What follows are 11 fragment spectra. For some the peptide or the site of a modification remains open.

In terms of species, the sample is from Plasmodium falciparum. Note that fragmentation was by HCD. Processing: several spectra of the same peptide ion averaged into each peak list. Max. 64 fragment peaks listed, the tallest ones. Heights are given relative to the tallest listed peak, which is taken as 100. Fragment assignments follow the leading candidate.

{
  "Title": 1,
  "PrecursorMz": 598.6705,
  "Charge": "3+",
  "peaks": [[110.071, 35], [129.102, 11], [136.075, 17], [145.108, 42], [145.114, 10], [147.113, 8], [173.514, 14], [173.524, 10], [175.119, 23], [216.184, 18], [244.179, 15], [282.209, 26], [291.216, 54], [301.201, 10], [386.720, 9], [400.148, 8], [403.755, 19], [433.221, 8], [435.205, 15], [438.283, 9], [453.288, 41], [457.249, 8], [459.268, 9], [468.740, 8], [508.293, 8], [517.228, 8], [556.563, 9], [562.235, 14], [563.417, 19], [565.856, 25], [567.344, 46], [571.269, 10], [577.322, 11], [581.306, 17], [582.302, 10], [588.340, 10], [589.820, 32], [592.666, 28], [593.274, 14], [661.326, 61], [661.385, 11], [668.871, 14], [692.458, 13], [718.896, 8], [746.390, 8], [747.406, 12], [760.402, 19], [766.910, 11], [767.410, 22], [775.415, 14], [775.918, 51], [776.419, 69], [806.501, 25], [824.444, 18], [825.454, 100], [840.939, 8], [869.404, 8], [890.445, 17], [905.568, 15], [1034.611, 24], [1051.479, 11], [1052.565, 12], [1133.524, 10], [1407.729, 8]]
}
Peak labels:
* 145.108 = whole tag
* 216.184 = a1
* 244.179 = b1
* 282.209 = y2 2+
* 291.216 = y1
* 301.201 = b2
* 403.755 = y4 2+
* 453.288 = y5 2+
* 459.268 = b4
* 563.417 = y2
* 567.344 = y7 2+
* 592.666 = precursor-H2O 3+
* 661.326 = b6
* 692.458 = y3
* 718.896 = y10 2+
* 747.406 = y11 2+
* 760.402 = b7
* 766.910 = y12-H2O 2+
* 767.410 = y12-NH3 2+
* 775.918 = y12 2+
* 776.419 = y12 2+ iso1
* 806.501 = y4
* 905.568 = y5
* 1034.611 = y6
Shortlist: {"[+144.1021]-VGGTSDVEVNEK[+144.1021]K[+144.1021]": "almost certain"}
Modified residues: an iTRAQ 4-plex tag on the N-terminus, an iTRAQ 4-plex tag on K12 and an iTRAQ 4-plex tag on K13
Backbone bonds with an ion: 11 of 12
Order not fixed by the main ion series: S5-D6

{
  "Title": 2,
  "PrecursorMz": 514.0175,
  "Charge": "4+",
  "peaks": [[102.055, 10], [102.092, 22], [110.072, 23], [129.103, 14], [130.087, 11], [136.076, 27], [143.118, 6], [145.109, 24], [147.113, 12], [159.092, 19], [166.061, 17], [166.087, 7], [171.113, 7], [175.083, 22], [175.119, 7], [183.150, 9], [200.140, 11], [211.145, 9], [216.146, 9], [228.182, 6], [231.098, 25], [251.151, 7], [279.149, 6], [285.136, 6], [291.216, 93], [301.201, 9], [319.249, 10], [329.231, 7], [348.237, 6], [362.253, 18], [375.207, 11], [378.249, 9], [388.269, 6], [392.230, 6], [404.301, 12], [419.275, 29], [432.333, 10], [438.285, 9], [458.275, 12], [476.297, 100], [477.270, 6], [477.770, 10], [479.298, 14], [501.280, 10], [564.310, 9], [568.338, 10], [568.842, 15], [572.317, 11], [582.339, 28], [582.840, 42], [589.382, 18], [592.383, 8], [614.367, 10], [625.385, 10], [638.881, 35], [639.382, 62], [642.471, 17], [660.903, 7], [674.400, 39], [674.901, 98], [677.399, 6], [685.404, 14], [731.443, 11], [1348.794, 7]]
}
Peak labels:
* 102.055 = imm E
* 110.072 = imm H
* 145.109 = whole tag
* 291.216 = y1
* 564.310 = y4
* 677.399 = y5
Shortlist: {"[+144.1021]-VSENEEFIFHLASDK[+144.1021]": "about even"}

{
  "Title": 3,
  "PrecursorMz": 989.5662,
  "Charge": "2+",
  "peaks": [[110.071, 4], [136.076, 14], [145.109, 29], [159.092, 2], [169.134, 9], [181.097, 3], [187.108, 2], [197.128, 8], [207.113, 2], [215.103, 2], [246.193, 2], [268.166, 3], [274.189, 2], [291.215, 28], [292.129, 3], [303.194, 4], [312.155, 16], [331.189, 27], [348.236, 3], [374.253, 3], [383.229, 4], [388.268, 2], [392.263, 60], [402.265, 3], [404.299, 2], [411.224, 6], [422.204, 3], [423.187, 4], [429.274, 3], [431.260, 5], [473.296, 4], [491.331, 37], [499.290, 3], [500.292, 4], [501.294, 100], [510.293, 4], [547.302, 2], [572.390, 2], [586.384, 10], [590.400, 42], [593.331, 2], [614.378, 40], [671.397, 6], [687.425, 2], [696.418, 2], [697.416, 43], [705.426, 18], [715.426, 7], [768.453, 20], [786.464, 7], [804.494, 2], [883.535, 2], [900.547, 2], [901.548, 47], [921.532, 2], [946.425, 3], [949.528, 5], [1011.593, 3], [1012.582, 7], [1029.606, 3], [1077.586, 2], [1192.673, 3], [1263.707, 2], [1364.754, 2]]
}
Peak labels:
* 136.076 = imm Y
* 145.109 = whole tag
* 159.092 = imm W
* 169.134 = internal PV-CO
* 187.108 = internal VD-CO
* 197.128 = internal PV
* 215.103 = internal VD
* 274.189 = y1-NH3
* 291.215 = y1
* 292.129 = internal YQ
* 303.194 = a1
* 312.155 = internal PVD
* 331.189 = b1
* 374.253 = y2-H2O
* 392.263 = y2
* 402.265 = a2
* 411.224 = internal PVDV
* 473.296 = a3
* 491.331 = y3
* 501.294 = b3
* 510.293 = internal PVDVV
* 572.390 = y4-H2O
* 586.384 = a4
* 590.400 = y4
* 614.378 = b4
* 687.425 = a5
* 697.416 = b5-H2O
* 705.426 = y5
* 715.426 = b5
* 768.453 = b6-H2O
* 786.464 = b6
* 804.494 = y6
* 883.535 = y7-H2O
* 901.548 = y7
* 921.532 = a7
* 949.528 = b7
* 1011.593 = y8-H2O
* 1012.582 = y8-NH3
* 1029.606 = y8
* 1077.586 = b8
* 1192.673 = y9
* 1263.707 = y10
* 1364.754 = y11
Shortlist: {"[+144.1021]-WVALTAYQPVDVVTK[+144.1021]": "almost certain"}
Modified residues: an iTRAQ 4-plex tag on the N-terminus and an iTRAQ 4-plex tag on K15
Backbone bonds with an ion: 13 of 14
Order not fixed by the main ion series: V2-A3

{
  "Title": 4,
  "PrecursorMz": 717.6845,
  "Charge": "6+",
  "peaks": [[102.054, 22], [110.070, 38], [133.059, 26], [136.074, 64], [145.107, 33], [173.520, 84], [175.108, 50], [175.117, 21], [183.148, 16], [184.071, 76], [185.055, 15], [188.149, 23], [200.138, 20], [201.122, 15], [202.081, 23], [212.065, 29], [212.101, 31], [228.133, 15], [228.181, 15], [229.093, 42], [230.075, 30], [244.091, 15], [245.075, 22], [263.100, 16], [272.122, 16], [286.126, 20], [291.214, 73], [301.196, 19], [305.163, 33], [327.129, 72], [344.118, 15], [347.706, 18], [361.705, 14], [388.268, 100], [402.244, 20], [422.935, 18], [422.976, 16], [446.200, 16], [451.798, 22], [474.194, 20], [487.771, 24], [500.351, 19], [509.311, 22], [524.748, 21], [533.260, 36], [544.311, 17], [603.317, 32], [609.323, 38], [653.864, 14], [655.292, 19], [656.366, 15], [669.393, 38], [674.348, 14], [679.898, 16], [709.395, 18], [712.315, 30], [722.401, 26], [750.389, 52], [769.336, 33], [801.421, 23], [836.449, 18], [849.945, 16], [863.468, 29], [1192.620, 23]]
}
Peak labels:
* 102.054 = imm E
* 110.070 = imm H
* 145.107 = whole tag
* 291.214 = y1
* 305.163 = b4 2+
* 327.129 = internal PND
* 344.118 = internal NND
* 361.705 = b5 2+
* 388.268 = y2
* 451.798 = y5 2+
* 474.194 = internal PNDF
* 509.311 = y6 2+
* 524.748 = b8-NH3 2+
* 533.260 = b8 2+
* 609.323 = b4
* 655.292 = b10 2+
* 679.898 = y9 2+
* 712.315 = b11 2+
* 722.401 = b5
* 769.336 = b12 2+
* 836.449 = b6
* 849.945 = y12-NH3 2+
Shortlist: {"[+144.1021]-VHNNINNDEDNNLPNDFFDSLNNENNIDEK[+144.1021]LPK[+144.1021]": "highly likely"}
Modified residues: an iTRAQ 4-plex tag on the N-terminus, an iTRAQ 4-plex tag on K30 and an iTRAQ 4-plex tag on K33
Backbone bonds with an ion: 12 of 32
Order not fixed by the main ion series: V1-N4, N7-D8, E9-D10, L13-E24, N25-I27, E29-L31

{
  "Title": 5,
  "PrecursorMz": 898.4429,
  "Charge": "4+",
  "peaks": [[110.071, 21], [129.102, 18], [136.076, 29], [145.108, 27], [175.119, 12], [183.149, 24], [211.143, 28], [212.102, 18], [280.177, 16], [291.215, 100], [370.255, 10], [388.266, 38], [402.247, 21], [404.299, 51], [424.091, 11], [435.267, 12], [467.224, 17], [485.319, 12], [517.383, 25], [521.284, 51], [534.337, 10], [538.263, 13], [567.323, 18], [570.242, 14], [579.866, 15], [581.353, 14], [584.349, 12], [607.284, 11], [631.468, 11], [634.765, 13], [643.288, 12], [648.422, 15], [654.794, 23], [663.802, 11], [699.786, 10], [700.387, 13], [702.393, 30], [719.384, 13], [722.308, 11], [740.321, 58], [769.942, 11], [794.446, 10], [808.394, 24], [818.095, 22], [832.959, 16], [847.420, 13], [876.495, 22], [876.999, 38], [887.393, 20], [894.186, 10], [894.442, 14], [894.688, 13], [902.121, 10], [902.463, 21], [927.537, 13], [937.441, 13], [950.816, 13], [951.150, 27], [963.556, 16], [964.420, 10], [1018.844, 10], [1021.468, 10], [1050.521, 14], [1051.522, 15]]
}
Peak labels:
* 110.071 = imm H
* 136.076 = imm Y
* 145.108 = whole tag
* 175.119 = y1
* 280.177 = a1
* 467.224 = y3
* 538.263 = b3
* 570.242 = b8 2+
* 607.284 = b4-H2O
* 634.765 = b9 2+
* 643.288 = b13 3+
* 719.384 = y10 2+
* 722.308 = b5-H2O
* 740.321 = b5
* 808.394 = y6
* 818.095 = y17 3+
* 887.393 = b6
* 894.186 = precursor-NH3 4+
* 894.442 = precursor-NH3 4+ iso1
* 894.688 = precursor-NH3 4+ iso2
* 902.121 = y19 3+
* 902.463 = y19 3+ iso1
* 937.441 = y7
* 951.150 = y20 3+
* 964.420 = b13 2+
* 1050.521 = y8
* 1051.522 = y8 iso1
Shortlist: {"[+144.1021]-YTESDFHDEEEK[+144.1021]ELIK[+144.1021]DIENNLYER": "almost certain"}
Modified residues: an iTRAQ 4-plex tag on the N-terminus, an iTRAQ 4-plex tag on K12 and an iTRAQ 4-plex tag on K16
Backbone bonds with an ion: 12 of 24
Order not fixed by the main ion series: Y1-E3, S4-D5, H7-D8, E10-E13, K16-D17, N20-L22, Y23-E24

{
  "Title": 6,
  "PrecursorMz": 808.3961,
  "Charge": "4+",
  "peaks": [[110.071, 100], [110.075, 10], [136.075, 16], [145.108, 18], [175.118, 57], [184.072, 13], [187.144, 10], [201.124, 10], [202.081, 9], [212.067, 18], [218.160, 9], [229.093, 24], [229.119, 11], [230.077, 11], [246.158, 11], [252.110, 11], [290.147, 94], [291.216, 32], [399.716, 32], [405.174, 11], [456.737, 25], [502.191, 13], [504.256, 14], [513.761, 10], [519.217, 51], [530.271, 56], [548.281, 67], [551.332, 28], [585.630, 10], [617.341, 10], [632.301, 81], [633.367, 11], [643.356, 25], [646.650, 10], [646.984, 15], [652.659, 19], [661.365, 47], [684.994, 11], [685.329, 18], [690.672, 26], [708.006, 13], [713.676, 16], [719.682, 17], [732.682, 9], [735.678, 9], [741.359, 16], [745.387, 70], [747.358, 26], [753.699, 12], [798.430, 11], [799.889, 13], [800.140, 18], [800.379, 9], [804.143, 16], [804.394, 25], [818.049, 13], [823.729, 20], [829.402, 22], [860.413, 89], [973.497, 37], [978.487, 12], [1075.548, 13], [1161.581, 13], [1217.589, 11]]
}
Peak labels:
* 110.071 = imm H
* 145.108 = whole tag
* 175.118 = y1
* 184.072 = internal SN-H2O
* 201.124 = internal LD-CO
* 202.081 = internal SN
* 218.160 = a1
* 229.093 = internal NN
* 229.119 = internal LD
* 230.077 = internal ND
* 246.158 = b1
* 252.110 = internal HN
* 290.147 = y2
* 399.716 = b6 2+
* 405.174 = y3
* 456.737 = b7 2+
* 502.191 = y4-NH3
* 513.761 = b8 2+
* 519.217 = y4
* 530.271 = b4-H2O
* 548.281 = b4
* 585.630 = b13 3+
* 632.301 = y5
* 633.367 = a5
* 643.356 = b5-H2O
* 652.659 = b15 3+
* 661.365 = b5
* 690.672 = b16 3+
* 719.682 = b17 3+
* 745.387 = y6
* 798.430 = b6
* 804.143 = precursor-NH3 4+
* 804.394 = precursor-NH3 4+ iso1
* 829.402 = b20 3+
* 860.413 = y7
* 973.497 = y8
* 978.487 = b15 2+
* 1161.581 = y10
Shortlist: {"[+144.1021]-TSNTIHNNNNK[+144.1021]NNSNNSTLDIINDDR": "almost certain"}
Modified residues: an iTRAQ 4-plex tag on the N-terminus and an iTRAQ 4-plex tag on K11
Backbone bonds with an ion: 18 of 25
Order not fixed by the main ion series: S2-T4, N9-N13, S14-N15

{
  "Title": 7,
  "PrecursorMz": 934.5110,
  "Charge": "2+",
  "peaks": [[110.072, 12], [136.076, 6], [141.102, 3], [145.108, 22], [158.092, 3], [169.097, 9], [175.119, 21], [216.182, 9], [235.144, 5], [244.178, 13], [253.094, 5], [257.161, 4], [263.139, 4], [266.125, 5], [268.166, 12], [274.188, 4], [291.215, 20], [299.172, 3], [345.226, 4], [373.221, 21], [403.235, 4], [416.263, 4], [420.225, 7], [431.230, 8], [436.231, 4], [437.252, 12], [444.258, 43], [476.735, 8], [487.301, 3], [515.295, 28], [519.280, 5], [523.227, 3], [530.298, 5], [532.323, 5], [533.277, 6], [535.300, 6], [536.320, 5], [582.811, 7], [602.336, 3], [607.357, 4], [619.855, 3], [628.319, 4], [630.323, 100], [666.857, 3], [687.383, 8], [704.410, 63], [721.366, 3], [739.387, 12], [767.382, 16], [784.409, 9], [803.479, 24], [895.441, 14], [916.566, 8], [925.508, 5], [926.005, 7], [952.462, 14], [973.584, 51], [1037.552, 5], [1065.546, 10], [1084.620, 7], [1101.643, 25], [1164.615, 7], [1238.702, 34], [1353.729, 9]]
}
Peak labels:
* 110.072 = imm H
* 136.076 = imm Y
* 141.102 = internal PA-CO
* 145.108 = whole tag
* 158.092 = y1-NH3
* 169.097 = internal PA
* 175.119 = y1
* 216.182 = a1
* 235.144 = internal VY-CO
* 244.178 = b1
* 253.094 = internal DH
* 257.161 = y2-NH3
* 263.139 = internal VY
* 266.125 = internal HQ
* 268.166 = internal VPA
* 274.188 = y2
* 299.172 = internal QGI
* 345.226 = a2
* 373.221 = b2
* 416.263 = a3
* 420.225 = y3-NH3
* 431.230 = internal PAVY
* 436.231 = internal HQGI
* 437.252 = y3
* 444.258 = b3
* 476.735 = b8 2+
* 487.301 = y9 2+
* 515.295 = b4
* 530.298 = internal PAVYV
* 533.277 = b9 2+
* 536.320 = y4
* 582.811 = b10 2+
* 602.336 = a5
* 607.357 = y5
* 619.855 = y11 2+
* 630.323 = b5
* 666.857 = b12 2+
* 687.383 = y6-NH3
* 704.410 = y6
* 739.387 = a6
* 767.382 = b6
* 803.479 = y7
* 895.441 = b7
* 916.566 = y8
* 925.508 = precursor-H2O 2+
* 926.005 = precursor-NH3 2+
* 952.462 = b8
* 973.584 = y9
* 1037.552 = a9
* 1065.546 = b9
* 1084.620 = y10-NH3
* 1101.643 = y10
* 1164.615 = b10
* 1238.702 = y11
* 1353.729 = y12
Shortlist: {"[+144.1021]-VEAADHQGIVPAVYVR": "almost certain"}
Modified residues: an iTRAQ 4-plex tag on the N-terminus
Backbone bonds with an ion: 15 of 15
Order not fixed by the main ion series: none

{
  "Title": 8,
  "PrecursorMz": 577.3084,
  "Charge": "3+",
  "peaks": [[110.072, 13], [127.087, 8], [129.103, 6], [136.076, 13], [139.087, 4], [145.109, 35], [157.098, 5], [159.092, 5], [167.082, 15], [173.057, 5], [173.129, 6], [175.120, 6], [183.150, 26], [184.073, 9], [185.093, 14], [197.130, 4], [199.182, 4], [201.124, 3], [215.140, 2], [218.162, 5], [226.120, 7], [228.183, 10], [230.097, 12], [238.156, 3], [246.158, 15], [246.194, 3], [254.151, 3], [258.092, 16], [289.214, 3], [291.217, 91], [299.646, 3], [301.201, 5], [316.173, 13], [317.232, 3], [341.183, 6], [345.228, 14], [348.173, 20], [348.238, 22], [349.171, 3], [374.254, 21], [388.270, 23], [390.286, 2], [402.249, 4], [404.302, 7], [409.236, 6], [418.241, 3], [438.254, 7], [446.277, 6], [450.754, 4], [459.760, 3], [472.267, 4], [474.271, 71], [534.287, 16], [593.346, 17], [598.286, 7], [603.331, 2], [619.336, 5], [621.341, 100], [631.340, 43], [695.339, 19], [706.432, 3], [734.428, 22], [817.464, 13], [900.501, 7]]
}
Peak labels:
* 145.109 = whole tag
* 173.129 = internal TV-CO
* 197.130 = internal VP
* 201.124 = internal TV
* 215.140 = internal IT
* 218.162 = a1
* 230.097 = internal PC[+57.0215]-CO
* 246.158 = b1
* 258.092 = internal PC[+57.0215]
* 291.217 = y1
* 299.646 = y3 2+
* 316.173 = y4-CH4SO 2+
* 317.232 = a2
* 345.228 = b2
* 348.173 = y4 2+
* 374.254 = y2-CH4SO
* 438.254 = y2
* 446.277 = a3
* 474.271 = b3
* 534.287 = y3-CH4SO
* 593.346 = a4
* 598.286 = y3
* 603.331 = b4-H2O
* 621.341 = b4
* 631.340 = y4-CH4SO
* 695.339 = y4
* 706.432 = a5
* 734.428 = b5
* 817.464 = b6-H2O
Shortlist: {"[+144.1021]-TVEFITTVPC[+57.0215]M[+15.9949]K[+144.1021]": "almost certain"}
Modified residues: an iTRAQ 4-plex tag on the N-terminus, carbamidomethylation on C10, oxidation on M11 and an iTRAQ 4-plex tag on K12
Backbone bonds with an ion: 9 of 11
From protein: DNA/RNA-binding protein ALBA2 (ALBA2, Q8IDN4)
Order not fixed by the main ion series: T6-V8

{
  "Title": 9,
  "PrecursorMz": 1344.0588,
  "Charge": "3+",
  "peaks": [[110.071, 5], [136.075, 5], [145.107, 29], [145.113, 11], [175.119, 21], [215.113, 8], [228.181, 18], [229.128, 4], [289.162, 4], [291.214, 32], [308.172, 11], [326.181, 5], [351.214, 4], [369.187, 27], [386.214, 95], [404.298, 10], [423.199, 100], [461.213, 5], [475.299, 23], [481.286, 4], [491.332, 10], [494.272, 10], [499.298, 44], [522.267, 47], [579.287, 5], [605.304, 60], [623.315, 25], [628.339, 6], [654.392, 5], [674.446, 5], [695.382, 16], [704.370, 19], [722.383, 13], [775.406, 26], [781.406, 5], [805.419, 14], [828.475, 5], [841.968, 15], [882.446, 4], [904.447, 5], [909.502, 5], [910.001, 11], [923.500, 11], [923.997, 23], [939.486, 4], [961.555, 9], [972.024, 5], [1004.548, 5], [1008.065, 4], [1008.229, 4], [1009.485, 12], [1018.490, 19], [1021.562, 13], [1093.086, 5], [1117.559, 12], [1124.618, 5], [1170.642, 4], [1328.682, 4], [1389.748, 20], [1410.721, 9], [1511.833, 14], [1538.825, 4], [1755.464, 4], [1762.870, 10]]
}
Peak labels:
* 136.075 = imm Y
* 145.107 = whole tag
* 175.119 = y1
* 215.113 = y2-NH3
* 289.162 = y3
* 308.172 = b1
* 369.187 = y4-NH3
* 386.214 = y4
* 423.199 = b2
* 494.272 = a3
* 499.298 = y5
* 522.267 = b3
* 605.304 = b4-H2O
* 623.315 = b4
* 628.339 = y6
* 674.446 = internal K[+144.1021]EK[+144.1021]
* 695.382 = y11 2+
* 704.370 = b5-H2O
* 722.383 = b5
* 775.406 = y7
* 781.406 = y13 2+
* 805.419 = b6-H2O
* 841.968 = b11 2+
* 904.447 = y8
* 923.500 = b12 2+
* 972.024 = b13 2+
* 1009.485 = b8
* 1018.490 = y9
* 1021.562 = b14 2+
* 1093.086 = y19 2+
* 1117.559 = y10
* 1389.748 = y11
* 1410.721 = b10
* 1762.870 = y15
Shortlist: {"[+144.1021]-YDVTVTADK[+144.1021]EK[+144.1021]YPVLLSNGDK[+144.1021]VNEFEIPGGR": "almost certain"}
Modified residues: an iTRAQ 4-plex tag on the N-terminus, an iTRAQ 4-plex tag on K9, an iTRAQ 4-plex tag on K11 and an iTRAQ 4-plex tag on K21
Backbone bonds with an ion: 23 of 30
From protein: Aminopeptidase N (M1AAP, O96935)
Order not fixed by the main ion series: T6-D8, K9-E10, S17-N18, G19-D20

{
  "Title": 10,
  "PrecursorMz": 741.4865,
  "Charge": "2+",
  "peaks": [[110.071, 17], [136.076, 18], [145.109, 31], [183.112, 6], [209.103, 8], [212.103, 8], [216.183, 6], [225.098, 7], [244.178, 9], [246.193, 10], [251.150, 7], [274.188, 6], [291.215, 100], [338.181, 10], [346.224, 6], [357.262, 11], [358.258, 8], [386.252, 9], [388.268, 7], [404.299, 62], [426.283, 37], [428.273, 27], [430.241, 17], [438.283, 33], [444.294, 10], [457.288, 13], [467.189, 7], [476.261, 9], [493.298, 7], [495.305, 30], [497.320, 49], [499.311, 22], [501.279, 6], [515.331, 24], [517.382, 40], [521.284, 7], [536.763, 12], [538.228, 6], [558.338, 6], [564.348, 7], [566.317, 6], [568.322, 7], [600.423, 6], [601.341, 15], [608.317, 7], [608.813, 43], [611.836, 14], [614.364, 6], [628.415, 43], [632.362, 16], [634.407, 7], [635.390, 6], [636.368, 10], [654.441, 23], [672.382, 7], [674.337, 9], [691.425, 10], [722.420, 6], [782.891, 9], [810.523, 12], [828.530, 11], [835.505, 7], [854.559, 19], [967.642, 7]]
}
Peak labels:
* 110.071 = imm H
* 145.109 = whole tag
* 216.183 = a1
* 225.098 = internal SH
* 244.178 = b1
* 251.150 = internal HL
* 274.188 = y1-NH3
* 291.215 = y1
* 338.181 = internal LSH
* 357.262 = b2
* 404.299 = y2
* 426.283 = b3-H2O
* 444.294 = b3
* 497.320 = b4-H2O
* 515.331 = b4
* 517.382 = y3
* 600.423 = a5
* 628.415 = b5
* 654.441 = y4
* 810.523 = b7-H2O
* 828.530 = b7
* 854.559 = y6
* 967.642 = y7
Shortlist: {"[+144.1021]-VLSALLSHLIK[+144.1021]": "almost certain"}
Modified residues: an iTRAQ 4-plex tag on the N-terminus and an iTRAQ 4-plex tag on K11
Backbone bonds with an ion: 9 of 10
Order not fixed by the main ion series: L6-S7

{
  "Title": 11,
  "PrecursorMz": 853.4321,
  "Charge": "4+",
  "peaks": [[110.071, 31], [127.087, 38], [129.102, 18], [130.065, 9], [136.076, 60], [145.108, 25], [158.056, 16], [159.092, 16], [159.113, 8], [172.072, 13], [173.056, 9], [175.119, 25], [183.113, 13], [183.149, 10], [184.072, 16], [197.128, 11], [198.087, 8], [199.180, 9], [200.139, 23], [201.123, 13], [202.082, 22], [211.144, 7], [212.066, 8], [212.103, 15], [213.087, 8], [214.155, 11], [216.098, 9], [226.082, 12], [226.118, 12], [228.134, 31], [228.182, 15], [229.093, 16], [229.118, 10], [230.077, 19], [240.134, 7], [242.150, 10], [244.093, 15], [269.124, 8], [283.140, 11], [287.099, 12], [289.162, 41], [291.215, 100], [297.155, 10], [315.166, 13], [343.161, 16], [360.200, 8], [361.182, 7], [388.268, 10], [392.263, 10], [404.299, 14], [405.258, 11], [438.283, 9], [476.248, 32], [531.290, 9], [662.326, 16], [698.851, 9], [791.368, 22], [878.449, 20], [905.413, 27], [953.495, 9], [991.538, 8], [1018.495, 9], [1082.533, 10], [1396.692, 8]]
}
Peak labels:
* 136.076 = imm Y
* 145.108 = whole tag
* 159.092 = imm W
* 175.119 = y1
* 289.162 = y2
* 297.155 = internal LNS-H2O
* 315.166 = internal LNS
* 343.161 = internal LDN
* 476.248 = b3
* 662.326 = b4
* 698.851 = y10 2+
* 791.368 = b5
* 905.413 = b6
* 953.495 = y6
* 1018.495 = b7
* 1082.533 = y7
* 1396.692 = y10
Shortlist: {"[+144.1021]-TTEWENLNSVQLLDNISNIEYNK[+144.1021]DNR": "highly likely"}
Modified residues: an iTRAQ 4-plex tag on the N-terminus and an iTRAQ 4-plex tag on K23
Backbone bonds with an ion: 10 of 25
Order not fixed by the main ion series: T1-E3, N8-I16, S17-I19, Y21-D24